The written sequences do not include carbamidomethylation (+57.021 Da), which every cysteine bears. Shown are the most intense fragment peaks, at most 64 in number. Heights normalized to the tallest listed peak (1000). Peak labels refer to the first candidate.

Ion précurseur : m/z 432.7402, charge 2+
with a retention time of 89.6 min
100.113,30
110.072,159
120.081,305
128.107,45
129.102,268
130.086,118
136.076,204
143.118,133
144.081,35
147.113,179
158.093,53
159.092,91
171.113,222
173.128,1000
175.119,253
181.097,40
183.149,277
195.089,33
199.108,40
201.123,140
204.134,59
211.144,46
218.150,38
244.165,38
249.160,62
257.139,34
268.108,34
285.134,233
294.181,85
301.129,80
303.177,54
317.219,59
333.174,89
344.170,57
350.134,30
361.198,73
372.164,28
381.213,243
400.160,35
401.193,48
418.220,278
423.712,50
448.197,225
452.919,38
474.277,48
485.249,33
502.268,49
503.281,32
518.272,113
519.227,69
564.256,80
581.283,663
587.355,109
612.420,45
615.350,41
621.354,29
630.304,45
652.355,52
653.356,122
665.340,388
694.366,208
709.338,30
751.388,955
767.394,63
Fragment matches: 175.12 y1 +R, 361.20 y2 +W, 418.22 y3 +G, 581.28 y4 +Y, 694.37 y5 +I, 751.39 y6 +G, 171.11 b2 +IG, 158.09 y1-NH3, 344.17 y2-NH3, 401.19 y3-NH3, 564.26 y4-NH3, 143.12 a2, 136.08 imm(Y), 159.09 imm(W)
Top hit: IGIYGWR
Posterior probability: 99%
Not ruled out: n/a
Mods: none
Formula: C42H61N11O9
Theoretical neutral mass: 863.4654 Da
Explained intensity: 38%
Cleavages seen: 6 of 6
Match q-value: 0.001
Organism: Mus musculus

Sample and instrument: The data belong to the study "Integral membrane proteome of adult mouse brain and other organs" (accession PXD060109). The sample was sourced from Mus musculus. Sample conditions: genotype: wild type; material: skeletal muscle; extract: integral membrane fraction (carbonate-extracted); time: adult. Peptides were generated by digestion with trypsin.